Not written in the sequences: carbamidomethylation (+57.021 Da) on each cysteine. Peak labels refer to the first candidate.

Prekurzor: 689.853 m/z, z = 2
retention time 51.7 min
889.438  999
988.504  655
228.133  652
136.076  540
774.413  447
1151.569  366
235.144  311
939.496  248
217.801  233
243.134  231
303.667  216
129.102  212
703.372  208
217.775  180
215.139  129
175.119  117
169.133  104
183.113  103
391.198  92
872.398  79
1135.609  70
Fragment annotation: 175.12: y_1 +R, 703.37: y_6, 774.41: y_7 +A, 889.44: y_8 +D, 988.50: y_9 +V, 1151.57: y_10 +Y, 228.13: b_3 +GAV, 391.20: b_4 +Y, 215.14: LE-28 internal, 243.13: LE internal, 136.08: Imm-Y
Sequence: GAVYVDATANLER
How sure: 99%
Chemical formula: C59H95N17O21 | Theoretical neutral mass: 1377.6888 Da | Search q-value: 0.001 | Source protein: Aldehyde-alcohol dehydrogenase (adhE, A0AAX1K2M4) | Location: 228-240 | Peptide ends: one end was not made by the enzyme

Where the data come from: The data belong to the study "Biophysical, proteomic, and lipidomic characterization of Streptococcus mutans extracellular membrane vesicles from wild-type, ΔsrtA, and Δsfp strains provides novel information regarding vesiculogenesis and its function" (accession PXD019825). Taxon: Streptococcus mutans serotype C. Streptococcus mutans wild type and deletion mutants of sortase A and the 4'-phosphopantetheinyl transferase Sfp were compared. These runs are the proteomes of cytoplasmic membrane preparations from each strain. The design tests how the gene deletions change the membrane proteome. Sample details: material: cytoplasmic membrane; medium: Terleckyj defined medium; genotype: wild type. Digest: trypsin. What were the spectra measured on? Q Exactive HF.